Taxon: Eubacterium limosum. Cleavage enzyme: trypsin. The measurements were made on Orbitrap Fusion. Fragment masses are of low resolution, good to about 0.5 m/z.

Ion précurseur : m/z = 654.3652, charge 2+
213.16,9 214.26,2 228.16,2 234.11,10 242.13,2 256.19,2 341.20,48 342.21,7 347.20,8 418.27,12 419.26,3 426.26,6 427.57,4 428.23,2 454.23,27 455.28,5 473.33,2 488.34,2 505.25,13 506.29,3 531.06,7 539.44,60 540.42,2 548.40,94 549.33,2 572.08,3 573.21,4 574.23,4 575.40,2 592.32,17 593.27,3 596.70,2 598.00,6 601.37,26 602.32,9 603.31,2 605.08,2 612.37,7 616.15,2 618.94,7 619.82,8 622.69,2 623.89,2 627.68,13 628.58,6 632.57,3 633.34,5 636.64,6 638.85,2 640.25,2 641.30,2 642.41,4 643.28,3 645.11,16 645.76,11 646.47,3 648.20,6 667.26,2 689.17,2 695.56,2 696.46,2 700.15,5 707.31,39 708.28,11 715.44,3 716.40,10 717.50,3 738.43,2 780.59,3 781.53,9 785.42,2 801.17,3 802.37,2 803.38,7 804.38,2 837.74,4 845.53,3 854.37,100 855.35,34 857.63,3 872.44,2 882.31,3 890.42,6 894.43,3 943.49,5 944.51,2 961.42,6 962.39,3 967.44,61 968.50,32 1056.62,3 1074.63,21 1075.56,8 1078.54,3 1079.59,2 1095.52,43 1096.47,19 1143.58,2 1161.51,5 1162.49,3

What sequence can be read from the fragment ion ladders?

A neutral mass of 1306.716 Da follows from the precursor at m/z 654.3652 with charge 2+.

Start at 19.018 (water plus a proton) and follow the y series from the C-terminus:
y2 234.11: +215.09 = a gap, perhaps K/Q + S, or N + T
y3 347.20: +113.09 = L/I
y4 418.27: +71.07 = A
y5 505.25: +86.98 = S
y6 592.32: +87.07 = S
y7 707.31: +114.99 = D
y8 854.37: +147.06 = F
y9 967.44: +113.07 = L/I
y10 1095.52: +128.08 = K/Q
How far from the last y ion to MH+? 212.20 = a gap, perhaps D + P, or L/I + V

b series, reading in from the N-terminus, initial value a proton (1.007):
b2 213.16: +212.15 = a gap, perhaps D + P, or L/I + V
b3 341.20: +128.04 = K/Q
b4 454.23: +113.03 = L/I
b5 601.37: +147.14 = F
b6 716.40: +115.03 = D
b7 803.38: +86.98 = S
b8 890.42: +87.04 = S
b9 961.42: +71.00 = A
b10 1074.63: +113.21 = L/I
b11 1161.51: +86.88 = S
Last b ion to MH+ minus water: 128.20 = K/Q

The steps fix <gap 212.15>(K/Q)LFDSSALS(K/Q), where a mass stands for residues that they leave open. I and L are not distinguished.

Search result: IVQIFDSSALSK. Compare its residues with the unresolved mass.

The gap of 212.15 is IV, calculated 212.152.
Its calculated mass is 1306.713 Da, and the precursor gives 1306.716.

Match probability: 99%
Fragment assignments: 213.16 is b2 | 234.11 is y2 | 341.20 is b3 | 347.20 is y3 | 418.27 is y4 | 419.26 is y4 13C | 426.26 is a4 | 454.23 is b4 | 455.28 is b4 13C | 505.25 is y5 | 506.29 is y5 13C | 539.44 is y10-H2O++ | 548.40 is y10++ | 574.23 is y6-H2O | 575.40 is y6-H2O 13C | 592.32 is y6 | 593.27 is y6 13C | 601.37 is b5 | 602.32 is b5 13C | 645.11 is prec-H2O++ | 707.31 is y7 | 708.28 is y7 13C | 716.40 is b6 | 717.50 is b6 13C | 785.42 is b7-H2O | 803.38 is b7 | 804.38 is b7 13C | 854.37 is y8 | 855.35 is y8 13C | 872.44 is b8-H2O | 890.42 is b8 | 943.49 is b9-H2O | 961.42 is b9 | 962.39 is b9 13C | 967.44 is y9 | 968.50 is y9 13C | 1056.62 is b10-H2O | 1074.63 is b10 | 1075.56 is b10 13C | 1078.54 is y10-NH3 | 1079.59 is y10-NH3 13C | 1095.52 is y10 | 1096.47 is y10 13C | 1143.58 is b11-H2O | 1161.51 is b11 | 1162.49 is b11 13C